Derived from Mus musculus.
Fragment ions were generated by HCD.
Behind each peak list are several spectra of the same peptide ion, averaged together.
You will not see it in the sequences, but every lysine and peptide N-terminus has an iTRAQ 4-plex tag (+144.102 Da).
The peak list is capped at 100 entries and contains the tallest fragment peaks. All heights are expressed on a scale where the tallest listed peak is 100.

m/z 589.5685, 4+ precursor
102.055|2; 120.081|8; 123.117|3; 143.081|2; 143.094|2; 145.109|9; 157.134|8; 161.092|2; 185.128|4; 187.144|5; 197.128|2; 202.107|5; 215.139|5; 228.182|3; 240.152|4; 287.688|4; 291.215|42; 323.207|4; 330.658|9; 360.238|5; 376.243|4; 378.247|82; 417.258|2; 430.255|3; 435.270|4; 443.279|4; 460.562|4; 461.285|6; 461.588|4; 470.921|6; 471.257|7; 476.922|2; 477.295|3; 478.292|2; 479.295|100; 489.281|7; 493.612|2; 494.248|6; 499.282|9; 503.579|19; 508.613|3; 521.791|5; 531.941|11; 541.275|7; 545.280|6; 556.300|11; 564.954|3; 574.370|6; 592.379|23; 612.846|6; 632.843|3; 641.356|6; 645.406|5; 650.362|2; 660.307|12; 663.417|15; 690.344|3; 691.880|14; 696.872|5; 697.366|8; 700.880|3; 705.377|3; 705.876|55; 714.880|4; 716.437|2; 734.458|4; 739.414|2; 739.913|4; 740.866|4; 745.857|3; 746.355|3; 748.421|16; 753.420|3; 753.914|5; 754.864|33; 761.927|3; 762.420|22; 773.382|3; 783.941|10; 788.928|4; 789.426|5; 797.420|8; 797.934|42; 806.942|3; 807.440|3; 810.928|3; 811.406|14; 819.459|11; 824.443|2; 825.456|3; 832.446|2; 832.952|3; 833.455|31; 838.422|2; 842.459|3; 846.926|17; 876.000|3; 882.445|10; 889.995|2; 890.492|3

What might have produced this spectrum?
  ERDDILRS[Phospho]LGEIAALTSK | confident, 98%

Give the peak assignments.
imm. E = 102.06 | internal-AA = 143.08 | cleaved tag = 145.11 | internal-IA-28 = 157.13 | internal-IA = 185.13 | internal-LT-28 = 187.14 | internal-LT-18 = 197.13 | internal-LT = 215.14 | y3(2+) = 240.15 | y4-18(2+) = 287.69 | y1 = 291.22 | y5-18(2+) = 323.21 | b4(2+) = 330.66 | y2-18 = 360.24 | y2 = 378.25 | b2 = 430.26 | b10(3+) = 460.56 | y3-18 = 461.29 | y3 = 479.30 | b11(3+) = 503.58 | b7(2+) = 521.79 | b12(3+) = 541.28 | b3 = 545.28 | b8-98(2+) = 556.30 | b13(3+) = 564.95 | y4-18 = 574.37 | y4 = 592.38 | b9-98(2+) = 612.85 | b10-98(2+) = 641.36 | y5-18 = 645.41 | b4 = 660.31 | y5 = 663.42 | b10(2+) = 690.34 | b11-98(2+) = 705.88 | y6-18 = 716.44 | y6 = 734.46 | b11-18(2+) = 745.86 | b11-17(2+) = 746.36 | b11(2+) = 754.86 | b12-98(2+) = 762.42 | b13-98(2+) = 797.93 | b12(2+) = 811.41 | b14-98(2+) = 833.46 | b13(2+) = 846.93 | b14(2+) = 882.45 | b15-98(2+) = 890.00 | b15-98(2+)+i = 890.49

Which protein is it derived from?
Vinculin (Vcl, Q64727), residues 427 to 444.